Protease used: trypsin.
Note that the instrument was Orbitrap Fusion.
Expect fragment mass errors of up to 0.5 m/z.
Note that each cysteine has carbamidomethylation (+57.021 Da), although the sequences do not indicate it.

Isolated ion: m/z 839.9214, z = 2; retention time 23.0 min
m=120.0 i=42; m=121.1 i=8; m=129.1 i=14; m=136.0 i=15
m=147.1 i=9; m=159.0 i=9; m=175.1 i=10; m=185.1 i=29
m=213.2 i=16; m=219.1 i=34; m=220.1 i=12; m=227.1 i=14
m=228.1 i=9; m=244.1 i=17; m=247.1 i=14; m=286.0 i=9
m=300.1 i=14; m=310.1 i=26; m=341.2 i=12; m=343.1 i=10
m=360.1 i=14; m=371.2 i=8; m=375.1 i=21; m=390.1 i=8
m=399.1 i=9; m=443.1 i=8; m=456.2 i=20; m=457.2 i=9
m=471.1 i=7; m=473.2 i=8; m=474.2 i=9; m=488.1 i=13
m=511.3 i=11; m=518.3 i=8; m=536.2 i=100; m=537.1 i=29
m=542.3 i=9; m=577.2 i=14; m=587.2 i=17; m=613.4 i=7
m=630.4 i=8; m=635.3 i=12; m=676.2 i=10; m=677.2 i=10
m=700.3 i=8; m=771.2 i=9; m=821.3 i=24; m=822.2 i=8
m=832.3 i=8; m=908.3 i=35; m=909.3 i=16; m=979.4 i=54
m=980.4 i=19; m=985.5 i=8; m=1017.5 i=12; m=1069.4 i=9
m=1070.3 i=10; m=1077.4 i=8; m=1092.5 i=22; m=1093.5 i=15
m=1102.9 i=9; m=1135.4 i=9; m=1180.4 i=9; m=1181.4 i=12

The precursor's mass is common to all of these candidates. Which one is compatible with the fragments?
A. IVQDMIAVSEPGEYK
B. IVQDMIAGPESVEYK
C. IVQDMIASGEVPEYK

The answer is C. The b and y ions that match come to 11 for A, 11 for B and 14 for C.

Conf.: 99%
Fragment annotation: {"y1-H2O": 129.1, "Y immonium": 136.0, "y1": 147.1, "a2": 185.1, "b2": 213.2, "y2": 310.1, "b3": 341.2, "b4": 456.2, "y4-H2O": 518.3, "y4": 536.2, "y4 isotope": 537.1, "b5": 587.2, "y5": 635.3, "b6": 700.3, "b7": 771.2, "y7": 821.3, "y7 isotope": 822.2, "y8": 908.3, "y8 isotope": 909.3, "y9": 979.4, "y9 isotope": 980.4, "y10": 1092.5, "y10 isotope": 1093.5}